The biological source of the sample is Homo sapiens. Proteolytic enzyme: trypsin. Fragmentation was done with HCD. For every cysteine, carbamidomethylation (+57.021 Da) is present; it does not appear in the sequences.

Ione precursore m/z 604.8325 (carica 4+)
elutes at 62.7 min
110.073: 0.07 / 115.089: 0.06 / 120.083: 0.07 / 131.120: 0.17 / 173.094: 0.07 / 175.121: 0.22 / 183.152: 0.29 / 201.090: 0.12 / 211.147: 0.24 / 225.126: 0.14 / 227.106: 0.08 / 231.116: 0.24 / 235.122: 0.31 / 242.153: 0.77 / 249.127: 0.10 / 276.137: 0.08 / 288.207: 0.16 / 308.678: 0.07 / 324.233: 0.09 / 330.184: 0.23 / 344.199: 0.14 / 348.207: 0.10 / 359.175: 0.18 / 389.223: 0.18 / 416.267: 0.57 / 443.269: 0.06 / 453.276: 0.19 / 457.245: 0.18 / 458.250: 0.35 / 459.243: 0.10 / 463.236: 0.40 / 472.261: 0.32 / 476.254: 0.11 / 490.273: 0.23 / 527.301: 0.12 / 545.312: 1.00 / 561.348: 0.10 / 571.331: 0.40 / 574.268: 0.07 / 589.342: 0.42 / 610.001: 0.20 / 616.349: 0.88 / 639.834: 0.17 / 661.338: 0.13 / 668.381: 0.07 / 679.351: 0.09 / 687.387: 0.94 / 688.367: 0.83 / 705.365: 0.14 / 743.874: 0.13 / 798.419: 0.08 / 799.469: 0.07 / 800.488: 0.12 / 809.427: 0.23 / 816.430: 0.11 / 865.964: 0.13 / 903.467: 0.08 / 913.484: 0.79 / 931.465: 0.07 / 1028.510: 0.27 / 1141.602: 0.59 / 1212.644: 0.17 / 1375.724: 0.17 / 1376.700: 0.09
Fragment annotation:
110.073  Imm-H
120.083  Imm-F
173.094  EA-CO internal
175.121  y1
183.152  PL-CO internal
201.090  EA internal
211.147  PL internal
225.126  b2-NH3
227.106  EP internal
231.116  FT-H2O internal
235.122  PH internal
242.153  b2
249.127  FT internal
276.137  QF internal
288.207  y2
308.678  y5²⁺
324.233  PLL internal
344.199  y6²⁺
348.207  PHL internal
389.223  b3
416.267  y3
453.276  PLLE internal
457.245  y8²⁺
459.243  y12³⁺
463.236  PHLD internal
472.261  b4-H2O
476.254  QFTV internal
490.273  b4
527.301  y4-H2O
545.312  y4
561.348  a5
571.331  b5-H2O
589.342  b5
610.001  y16³⁺
616.349  y5
639.834  y11²⁺
668.381  b6-H2O
679.351  y12-H2O²⁺
687.387  y6
688.367  y12²⁺
743.874  y13-H2O²⁺
798.419  y7-H2O
809.427  y14²⁺
816.430  y7
865.964  y15²⁺
913.484  y8
1028.510  y9
1141.602  y10
1375.724  y12
Best match: IQFTVPLLEPHLDPEAAEQIR [near certain, 99%]
PTMs: none | Chemical formula: C110H174N28O33 | Calculated monoisotopic mass: 2415.2798 Da | Protein: Protein phosphatase 1 regulatory subunit 1A (PPP1R1A, Q13522) | Protein positions: 10-30 | Protein's organism: Homo sapiens | Precursor neutral mass: 2415.301 Da | Residues whose order the peaks leave open: I1-Q2, L8-E9